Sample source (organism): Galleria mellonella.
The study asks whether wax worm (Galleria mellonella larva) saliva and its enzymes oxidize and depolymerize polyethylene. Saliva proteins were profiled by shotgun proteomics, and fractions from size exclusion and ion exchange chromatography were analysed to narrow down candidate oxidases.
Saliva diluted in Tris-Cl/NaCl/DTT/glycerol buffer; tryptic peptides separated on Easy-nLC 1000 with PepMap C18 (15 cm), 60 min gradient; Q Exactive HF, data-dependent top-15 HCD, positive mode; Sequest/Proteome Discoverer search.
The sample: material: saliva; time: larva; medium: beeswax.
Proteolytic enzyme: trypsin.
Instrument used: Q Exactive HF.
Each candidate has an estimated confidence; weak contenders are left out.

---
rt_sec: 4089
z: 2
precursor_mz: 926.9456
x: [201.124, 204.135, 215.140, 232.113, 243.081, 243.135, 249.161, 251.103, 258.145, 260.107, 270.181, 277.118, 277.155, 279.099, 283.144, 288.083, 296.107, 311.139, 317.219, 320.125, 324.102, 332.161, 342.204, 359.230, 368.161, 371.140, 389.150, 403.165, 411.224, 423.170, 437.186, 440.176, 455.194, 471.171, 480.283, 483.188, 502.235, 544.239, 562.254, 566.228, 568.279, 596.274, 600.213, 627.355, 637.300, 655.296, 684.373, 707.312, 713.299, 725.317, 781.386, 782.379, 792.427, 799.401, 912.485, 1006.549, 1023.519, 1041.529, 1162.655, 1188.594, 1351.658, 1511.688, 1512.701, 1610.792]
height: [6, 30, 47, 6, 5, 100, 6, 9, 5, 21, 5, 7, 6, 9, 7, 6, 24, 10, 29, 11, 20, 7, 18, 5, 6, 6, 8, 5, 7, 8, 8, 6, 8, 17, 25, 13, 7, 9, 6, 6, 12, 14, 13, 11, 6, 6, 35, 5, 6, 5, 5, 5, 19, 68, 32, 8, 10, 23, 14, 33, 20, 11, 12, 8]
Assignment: LEVC[Carbamidomethyl]YFEIN[Deamidated]GFYLGK
P(correct): 0.99
Mods: carbamidomethylation on C4 and deamidation on N9
Molecular formula: C88H125N17O25S
Explained intensity: 76%
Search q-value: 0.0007
Peaks accounted for: 204.135 is y2 | 215.140 is a2 | 232.113 is VC[Carbamidomethyl]-CO internal | 243.135 is b2 | 249.161 is YL-CO internal | 260.107 is VC[Carbamidomethyl] internal | 277.118 is FE internal | 277.155 is YL internal | 283.144 is YF-CO internal | 296.107 is C[Carbamidomethyl]Y-CO internal | 311.139 is YF internal | 317.219 is y3 | 320.125 is N[Deamidated]GF internal | 324.102 is C[Carbamidomethyl]Y internal | 342.204 is b3 | 368.161 is GFY internal | 371.140 is EVC[Carbamidomethyl]-H2O internal | 389.150 is EVC[Carbamidomethyl] internal | 423.170 is VC[Carbamidomethyl]Y internal | 471.171 is C[Carbamidomethyl]YF internal | 480.283 is y4 | 483.188 is N[Deamidated]GFY internal | 502.235 is b4 | 600.213 is C[Carbamidomethyl]YFE internal | 627.355 is y5 | 684.373 is y6 | 782.379 is y7-NH3 | 799.401 is y7 | 912.485 is y8 | 1023.519 is y9-H2O | 1041.529 is y9 | 1188.594 is y10 | 1351.658 is y11 | 1511.688 is y12 | 1512.701 is y12 iso1